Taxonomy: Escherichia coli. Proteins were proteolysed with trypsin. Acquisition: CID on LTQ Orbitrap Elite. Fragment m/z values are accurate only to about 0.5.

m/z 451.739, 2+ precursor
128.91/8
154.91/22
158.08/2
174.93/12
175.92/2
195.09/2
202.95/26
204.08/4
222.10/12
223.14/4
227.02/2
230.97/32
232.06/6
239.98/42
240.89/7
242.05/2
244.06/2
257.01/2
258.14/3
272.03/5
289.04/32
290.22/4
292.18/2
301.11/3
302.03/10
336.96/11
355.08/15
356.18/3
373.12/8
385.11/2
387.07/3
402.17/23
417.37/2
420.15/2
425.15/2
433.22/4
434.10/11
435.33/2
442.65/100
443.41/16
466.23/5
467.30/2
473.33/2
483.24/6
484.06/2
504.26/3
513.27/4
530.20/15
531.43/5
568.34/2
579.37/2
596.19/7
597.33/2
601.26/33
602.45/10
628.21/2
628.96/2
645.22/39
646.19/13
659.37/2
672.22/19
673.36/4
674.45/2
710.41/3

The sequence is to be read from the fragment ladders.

The precursor has m/z 451.739 and charge 2+, which gives a neutral mass of 901.463 Da.

Reading from the C-terminal end, the y series starts at water plus a proton (19.018):
y1 174.93: +155.91 = R
y2 289.04: +114.11 = N
y3 402.17: +113.13 = L/I
y4 530.20: +128.03 = K/Q
y5 645.22: +115.02 = D
Step from the last y ion to MH+: 257.25 = a gap (could be A + W, or C(+57.02) + P, or E + K/Q, or R + T, in either order)

From a start of one proton (1.007), the b ions read from the N-terminal end:
b2 258.14: +257.13 = a gap (could be A + W, or C(+57.02) + P, or E + K/Q, or R + T, in either order)
b3 373.12: +114.98 = D

Combined: (257.13 Da)D(K/Q)LNR. These steps give only the mass of each gap. Read L as L or I.

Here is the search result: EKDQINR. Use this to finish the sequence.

257.13: EK, 257.138 by calculation
The peptide's calculated mass is 901.462 Da.

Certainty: firm
Peak labels: 174.93 y1+, 289.04 y2+, 402.17 y3+, 530.20 y4+, 645.22 y5+, 258.14 b2+, 373.12 b3+, 272.03 y2-NH3+, 385.11 y3-NH3+, 513.27 y4-NH3+, 628.21 y5-NH3+, 239.98 b2-H2O+, 355.08 b3-H2O+, 596.19 b5-H2O+, 442.65 prec-H2O++, 646.19 y5+ isotope